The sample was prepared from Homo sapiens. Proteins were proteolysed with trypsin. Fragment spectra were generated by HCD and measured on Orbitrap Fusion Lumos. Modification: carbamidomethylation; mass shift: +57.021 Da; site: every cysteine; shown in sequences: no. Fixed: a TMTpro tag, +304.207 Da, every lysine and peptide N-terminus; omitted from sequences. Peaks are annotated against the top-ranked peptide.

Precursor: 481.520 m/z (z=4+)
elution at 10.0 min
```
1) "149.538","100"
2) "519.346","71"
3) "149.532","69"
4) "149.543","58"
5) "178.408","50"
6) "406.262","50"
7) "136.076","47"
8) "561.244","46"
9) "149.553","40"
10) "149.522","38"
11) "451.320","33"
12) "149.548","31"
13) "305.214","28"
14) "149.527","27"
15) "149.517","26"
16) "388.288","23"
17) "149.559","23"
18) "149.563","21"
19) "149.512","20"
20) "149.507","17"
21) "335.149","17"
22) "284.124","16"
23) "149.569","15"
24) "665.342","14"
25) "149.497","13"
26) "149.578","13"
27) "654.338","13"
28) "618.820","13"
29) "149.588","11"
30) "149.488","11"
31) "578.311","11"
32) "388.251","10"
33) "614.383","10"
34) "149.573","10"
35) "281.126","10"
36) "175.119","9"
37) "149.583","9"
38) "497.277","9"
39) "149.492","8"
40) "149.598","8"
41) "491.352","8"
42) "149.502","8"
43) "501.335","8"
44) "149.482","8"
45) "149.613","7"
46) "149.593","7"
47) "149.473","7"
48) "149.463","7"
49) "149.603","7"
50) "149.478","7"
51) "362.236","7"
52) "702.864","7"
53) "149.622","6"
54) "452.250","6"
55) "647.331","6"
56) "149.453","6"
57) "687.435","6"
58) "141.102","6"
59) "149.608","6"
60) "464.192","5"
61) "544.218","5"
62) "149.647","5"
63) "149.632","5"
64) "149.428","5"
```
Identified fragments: {"y1 +R": 175.119, "y2 +C": 335.149, "y3 +E": 464.192, "y4 +P": 561.244, "y4^2": 281.126, "y5^2 +K": 497.277, "y7^2 +DQ": 618.820, "y8^2 +A": 654.338, "y9^2 +P": 702.864, "b1 +T": 406.262, "b2 +L": 519.346, "b4 +PA": 687.435, "y4-17": 544.218, "b2-18": 501.335, "a2": 491.352, "int(PAD)": 284.124, "intact tag": 305.214}
First choice: TLPADQKPECR, probability 0.99
Modified residues: only the fixed ones
Share of listed intensity explained: 27%
Bond coverage: 9 of 10
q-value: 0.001
Precursor neutral mass: 1922.051 Da